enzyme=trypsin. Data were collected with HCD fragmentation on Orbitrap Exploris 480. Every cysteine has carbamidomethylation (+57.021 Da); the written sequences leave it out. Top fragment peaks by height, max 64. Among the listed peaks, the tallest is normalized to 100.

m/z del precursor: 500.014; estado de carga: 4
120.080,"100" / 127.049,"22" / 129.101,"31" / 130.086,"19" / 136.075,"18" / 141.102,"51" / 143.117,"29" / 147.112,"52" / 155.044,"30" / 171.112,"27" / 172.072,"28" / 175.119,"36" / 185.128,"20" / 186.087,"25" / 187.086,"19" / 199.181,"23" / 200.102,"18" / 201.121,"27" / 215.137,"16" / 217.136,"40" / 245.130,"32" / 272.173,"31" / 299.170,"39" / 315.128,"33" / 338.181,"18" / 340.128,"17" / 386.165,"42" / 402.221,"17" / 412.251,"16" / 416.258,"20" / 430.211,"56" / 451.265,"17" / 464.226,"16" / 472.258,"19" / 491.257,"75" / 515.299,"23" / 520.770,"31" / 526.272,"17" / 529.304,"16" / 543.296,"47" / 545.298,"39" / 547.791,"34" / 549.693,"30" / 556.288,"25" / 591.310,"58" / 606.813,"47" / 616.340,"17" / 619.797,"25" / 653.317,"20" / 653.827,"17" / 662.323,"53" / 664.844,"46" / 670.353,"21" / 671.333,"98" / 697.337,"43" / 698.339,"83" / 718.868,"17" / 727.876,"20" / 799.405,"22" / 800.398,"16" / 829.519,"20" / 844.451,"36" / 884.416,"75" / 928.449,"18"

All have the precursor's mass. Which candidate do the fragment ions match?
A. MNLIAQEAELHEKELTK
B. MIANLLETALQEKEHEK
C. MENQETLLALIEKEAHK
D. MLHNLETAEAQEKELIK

B fits best.

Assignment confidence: 0.99
Identified fragments: 129.101 [y1-H2O], 130.086 [y1-NH3], 147.112 [y1], 217.136 [a2], 245.130 [b2], 299.170 [internal-IAN], 412.251 [internal-IANL], 430.211 [b4], 464.226 [y7++], 515.299 [a5], 520.770 [y8++], 526.272 [b5-NH3], 543.296 [b5], 556.288 [y9++], 606.813 [y10++], 653.317 [y5-NH3], 662.323 [y11-H2O++], 670.353 [y5], 671.333 [y11++], 718.868 [y12-H2O++], 727.876 [y12++]